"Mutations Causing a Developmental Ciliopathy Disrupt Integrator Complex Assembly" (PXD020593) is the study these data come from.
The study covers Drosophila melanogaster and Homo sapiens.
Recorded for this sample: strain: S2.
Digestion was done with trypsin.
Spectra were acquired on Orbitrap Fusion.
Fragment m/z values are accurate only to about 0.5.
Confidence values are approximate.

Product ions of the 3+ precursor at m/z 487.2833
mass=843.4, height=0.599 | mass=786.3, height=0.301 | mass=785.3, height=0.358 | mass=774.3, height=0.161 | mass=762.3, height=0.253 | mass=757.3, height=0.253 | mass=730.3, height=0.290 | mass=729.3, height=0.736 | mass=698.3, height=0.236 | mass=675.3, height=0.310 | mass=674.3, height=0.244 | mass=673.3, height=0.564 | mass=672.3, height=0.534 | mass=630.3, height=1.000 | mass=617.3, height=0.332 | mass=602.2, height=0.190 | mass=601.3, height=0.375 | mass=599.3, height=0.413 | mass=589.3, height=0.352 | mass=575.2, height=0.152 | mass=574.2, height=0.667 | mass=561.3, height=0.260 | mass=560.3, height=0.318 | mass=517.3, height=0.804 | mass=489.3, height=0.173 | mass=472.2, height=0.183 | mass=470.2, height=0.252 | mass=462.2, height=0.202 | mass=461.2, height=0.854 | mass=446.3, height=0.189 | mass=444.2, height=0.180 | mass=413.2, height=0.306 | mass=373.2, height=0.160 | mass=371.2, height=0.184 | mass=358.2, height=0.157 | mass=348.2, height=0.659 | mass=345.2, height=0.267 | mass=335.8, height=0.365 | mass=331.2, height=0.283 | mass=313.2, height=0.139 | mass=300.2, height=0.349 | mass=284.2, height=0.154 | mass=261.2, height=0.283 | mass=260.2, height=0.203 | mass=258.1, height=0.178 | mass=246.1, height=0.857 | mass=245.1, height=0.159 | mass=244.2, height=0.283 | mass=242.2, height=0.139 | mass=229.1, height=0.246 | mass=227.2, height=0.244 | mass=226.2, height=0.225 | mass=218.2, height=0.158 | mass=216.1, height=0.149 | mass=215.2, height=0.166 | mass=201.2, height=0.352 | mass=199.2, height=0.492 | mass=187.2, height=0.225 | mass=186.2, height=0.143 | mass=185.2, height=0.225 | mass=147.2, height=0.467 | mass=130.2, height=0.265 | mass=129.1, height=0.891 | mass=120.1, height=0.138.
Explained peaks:
y1-H2O	129.1
y4	461.2
y5	574.2
y3	348.2
a2	199.2
y1	147.2
b5	599.3
b7	785.3
b5++	300.2
y11++	617.3
y6	675.3
y2	261.2
y7	762.3
b4	470.2
b2	227.2
b6	698.3
y4 M+1	462.2
y5 M+1	575.2
Candidates:
1) LLKDEVSTLLSNK (confident)
Elemental formula: C64H114N16O22
Theoretical neutral mass: 1458.8294 Da
Precursor mass error: -0.9 ppm
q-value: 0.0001
Protein's organism: Drosophila melanogaster